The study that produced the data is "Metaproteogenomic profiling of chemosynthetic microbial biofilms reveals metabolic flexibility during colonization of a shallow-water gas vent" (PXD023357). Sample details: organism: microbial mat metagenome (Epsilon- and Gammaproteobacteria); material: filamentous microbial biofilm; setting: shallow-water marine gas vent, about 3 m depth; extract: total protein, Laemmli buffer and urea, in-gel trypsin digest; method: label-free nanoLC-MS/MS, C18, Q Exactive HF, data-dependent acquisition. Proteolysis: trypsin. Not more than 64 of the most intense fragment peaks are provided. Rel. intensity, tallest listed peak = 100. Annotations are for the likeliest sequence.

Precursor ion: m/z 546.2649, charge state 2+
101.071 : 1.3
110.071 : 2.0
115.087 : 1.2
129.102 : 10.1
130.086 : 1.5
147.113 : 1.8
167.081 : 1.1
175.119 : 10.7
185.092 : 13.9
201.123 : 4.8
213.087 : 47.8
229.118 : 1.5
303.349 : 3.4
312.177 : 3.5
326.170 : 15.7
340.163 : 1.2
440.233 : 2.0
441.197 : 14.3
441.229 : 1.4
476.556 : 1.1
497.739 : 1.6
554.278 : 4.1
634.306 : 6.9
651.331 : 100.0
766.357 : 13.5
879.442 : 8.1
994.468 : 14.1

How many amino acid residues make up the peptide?
It contains 9 residues.

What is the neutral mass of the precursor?
Subtract 1.00728 from the m/z and multiply the result by 2: 1090.515 Da.

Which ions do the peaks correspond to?
175.119 = y1, 312.177 = y2, 440.233 = y3, 554.278 = y4, 651.331 = y5, 766.357 = y6, 879.442 = y7, 994.468 = y8, 497.739 = y8++, 213.087 = b2, 326.170 = b3, 441.197 = b4, 634.306 = y5-NH3, 185.092 = a2, 201.123 = internal-DI-CO, 229.118 = internal-DI, 340.163 = internal-PNQ, 101.071 = immonium Q, 110.071 = immonium H

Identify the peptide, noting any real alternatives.
PDIDPNQHR
Confidence: almost certain

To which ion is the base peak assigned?
Peak m/z 651.331 -> y5: the last 5 residues (PNQHR), charge 1+.

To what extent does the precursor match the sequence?
Error -0.3 ppm vs. calculated m/z 546.2651.